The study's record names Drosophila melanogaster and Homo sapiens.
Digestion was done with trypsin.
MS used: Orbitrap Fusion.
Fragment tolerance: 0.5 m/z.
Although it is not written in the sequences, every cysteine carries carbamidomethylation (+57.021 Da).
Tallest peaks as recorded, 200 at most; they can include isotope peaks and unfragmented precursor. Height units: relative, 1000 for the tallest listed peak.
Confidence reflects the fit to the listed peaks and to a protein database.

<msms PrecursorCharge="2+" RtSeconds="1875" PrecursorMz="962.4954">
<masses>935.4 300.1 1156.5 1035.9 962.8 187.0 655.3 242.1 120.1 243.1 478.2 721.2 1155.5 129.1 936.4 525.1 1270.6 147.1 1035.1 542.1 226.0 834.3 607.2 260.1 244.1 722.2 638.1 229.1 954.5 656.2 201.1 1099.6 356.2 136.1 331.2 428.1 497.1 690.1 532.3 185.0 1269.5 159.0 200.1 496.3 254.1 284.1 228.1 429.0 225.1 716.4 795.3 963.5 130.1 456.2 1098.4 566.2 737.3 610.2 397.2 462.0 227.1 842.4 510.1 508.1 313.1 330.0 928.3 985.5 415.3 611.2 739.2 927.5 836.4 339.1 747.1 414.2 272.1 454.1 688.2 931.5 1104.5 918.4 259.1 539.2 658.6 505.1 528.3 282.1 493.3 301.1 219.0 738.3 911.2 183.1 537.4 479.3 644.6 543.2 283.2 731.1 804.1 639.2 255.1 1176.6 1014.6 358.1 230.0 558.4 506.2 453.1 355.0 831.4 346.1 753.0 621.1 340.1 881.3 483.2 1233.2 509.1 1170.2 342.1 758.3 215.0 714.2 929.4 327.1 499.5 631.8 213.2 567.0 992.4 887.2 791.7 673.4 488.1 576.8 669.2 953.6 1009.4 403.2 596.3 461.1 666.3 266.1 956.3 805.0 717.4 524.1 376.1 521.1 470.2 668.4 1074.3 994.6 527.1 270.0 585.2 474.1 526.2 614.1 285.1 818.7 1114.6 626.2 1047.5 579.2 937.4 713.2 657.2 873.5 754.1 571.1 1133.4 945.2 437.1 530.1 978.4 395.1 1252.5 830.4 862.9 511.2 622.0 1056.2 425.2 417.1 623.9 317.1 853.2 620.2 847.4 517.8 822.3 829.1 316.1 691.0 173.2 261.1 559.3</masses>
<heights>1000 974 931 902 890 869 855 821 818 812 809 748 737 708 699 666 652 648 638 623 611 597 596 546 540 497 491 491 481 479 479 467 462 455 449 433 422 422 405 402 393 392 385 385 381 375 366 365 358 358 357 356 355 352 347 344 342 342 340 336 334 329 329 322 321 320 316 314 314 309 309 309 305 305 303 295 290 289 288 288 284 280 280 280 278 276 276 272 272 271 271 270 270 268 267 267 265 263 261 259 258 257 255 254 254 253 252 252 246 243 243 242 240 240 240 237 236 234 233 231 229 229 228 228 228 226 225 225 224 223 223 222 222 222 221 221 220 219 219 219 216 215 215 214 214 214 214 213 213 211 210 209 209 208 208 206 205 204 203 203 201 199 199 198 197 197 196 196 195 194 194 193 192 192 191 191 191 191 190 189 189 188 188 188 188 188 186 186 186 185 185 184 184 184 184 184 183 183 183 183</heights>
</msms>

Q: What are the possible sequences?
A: DAIQNLNGYTLNEFAIK
Estimated probability: 99%

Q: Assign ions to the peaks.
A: 147.1 (y1), 260.1 (y2), 331.2 (y3), 478.2 (y4), 607.2 (y5), 721.2 (y6), 834.3 (y7), 935.4 (y8), 1098.4 (y9), 1155.5 (y10), 1269.5 (y11), 187.0 (b2), 300.1 (b3), 428.1 (b4), 542.1 (b5), 655.3 (b6), 242.1 (y2-H2O), 313.1 (y3-H2O), 461.1 (y4-NH3), 918.4 (y8-NH3), 1252.5 (y11-NH3), 282.1 (b3-H2O), 524.1 (b5-H2O), 525.1 (b5-NH3), 159.0 (a2), 272.1 (a3), 953.6 (p-H2O++), 120.1 (imm(F)), 136.1 (imm(Y)), 479.3 (y4 isotope), 526.2 (b5-NH3 isotope), 543.2 (b5 isotope), 656.2 (b6 isotope), 936.4 (y8 isotope)

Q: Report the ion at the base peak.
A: m/z 935.4 is labelled y8, which refers to the last 8 residues (TLNEFAIK), charge 1+.

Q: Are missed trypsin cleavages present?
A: Zero.

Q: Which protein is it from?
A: RNA-binding protein lark (lark, Q94901, Drosophila melanogaster), residues 55 to 71.

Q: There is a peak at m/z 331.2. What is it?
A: The signal at m/z 331.2 corresponds to y3, namely the last 3 residues (AIK), charge 1+.